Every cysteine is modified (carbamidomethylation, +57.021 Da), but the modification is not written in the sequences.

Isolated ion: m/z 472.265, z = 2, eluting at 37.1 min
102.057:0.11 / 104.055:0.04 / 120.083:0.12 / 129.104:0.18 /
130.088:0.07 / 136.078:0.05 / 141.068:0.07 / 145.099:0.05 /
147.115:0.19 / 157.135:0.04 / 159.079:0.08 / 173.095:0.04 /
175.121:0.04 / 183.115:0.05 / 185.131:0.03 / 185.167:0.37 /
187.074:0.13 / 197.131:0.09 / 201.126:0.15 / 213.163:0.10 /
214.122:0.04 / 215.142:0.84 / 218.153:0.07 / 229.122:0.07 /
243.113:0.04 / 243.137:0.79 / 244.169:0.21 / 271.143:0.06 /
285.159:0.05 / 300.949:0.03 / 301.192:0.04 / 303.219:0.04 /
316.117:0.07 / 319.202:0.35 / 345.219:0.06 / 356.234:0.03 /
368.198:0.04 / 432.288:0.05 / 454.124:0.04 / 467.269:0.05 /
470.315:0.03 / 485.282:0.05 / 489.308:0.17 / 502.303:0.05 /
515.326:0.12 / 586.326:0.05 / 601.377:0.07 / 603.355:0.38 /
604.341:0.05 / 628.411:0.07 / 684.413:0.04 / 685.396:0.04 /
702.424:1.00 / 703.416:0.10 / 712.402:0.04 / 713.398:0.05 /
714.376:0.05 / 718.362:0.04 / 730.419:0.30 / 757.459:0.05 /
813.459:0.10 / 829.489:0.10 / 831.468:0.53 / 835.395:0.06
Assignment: ADELGITPK
Assignment confidence: 90%
Calculated mass: 942.5022 Da; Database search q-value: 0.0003; Protein: Methionine--tRNA ligase (metG, A0AAW9JS14); Protein's organism: Carnobacterium maltaromaticum; Neutral mass: 942.515 Da
Fragment assignments:
147.115	y1 +K
244.169	y2 +P
345.219	y3 +T
515.326	y5 +GI
628.411	y6 +L
757.459	y7 +E
187.074	b2 +AD
316.117	b3 +E
129.104	y1-H2O
130.088	y1-NH3
159.079	a2
102.057	imm E
Further peaks fit a co-eluting peptide: IEVNGITAK (2+), giving y2 218.153, b2 243.137, y3 319.202, y4 432.288, y5 489.308, y6 603.355, y7 702.424, y8 831.468

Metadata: Sample conditions: material: bacterial cells; medium: meat simulation medium; time: exponential growth phase. Protein cleavage by trypsin. Instrument: Q Exactive HF-X, HCD.